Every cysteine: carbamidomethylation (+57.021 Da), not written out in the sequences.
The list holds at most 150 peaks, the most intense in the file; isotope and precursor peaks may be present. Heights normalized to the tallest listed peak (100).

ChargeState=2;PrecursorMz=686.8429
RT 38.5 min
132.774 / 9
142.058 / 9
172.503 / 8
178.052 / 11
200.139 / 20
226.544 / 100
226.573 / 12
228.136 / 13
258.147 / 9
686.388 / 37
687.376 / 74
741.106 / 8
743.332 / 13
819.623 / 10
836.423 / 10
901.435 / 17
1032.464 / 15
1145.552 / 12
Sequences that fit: {"QVLMSSGSTTFSK": "good"}
Modified residues: none | Calculated monoisotopic mass: 1371.6704 Da | Error: +0.6 ppm | Matched intensity: 20% | Cleavages seen: 3 of 12 | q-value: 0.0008 | Neutral mass: 1371.671 Da | Residues the ladder does not order: Q1-V2, S5-K13
Explained peaks: 200.139: a2; 901.435: y9; 1032.464: y10; 228.136: b2; 1145.552: y11

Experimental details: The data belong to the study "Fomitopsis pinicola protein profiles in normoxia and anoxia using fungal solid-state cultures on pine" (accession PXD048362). The sample was sourced from Fomitopsis pinicola. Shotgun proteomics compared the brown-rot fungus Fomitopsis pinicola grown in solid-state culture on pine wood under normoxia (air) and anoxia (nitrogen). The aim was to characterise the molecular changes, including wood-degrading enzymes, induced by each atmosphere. The digestion used trypsin. Instrument used: Orbitrap Exploris 480.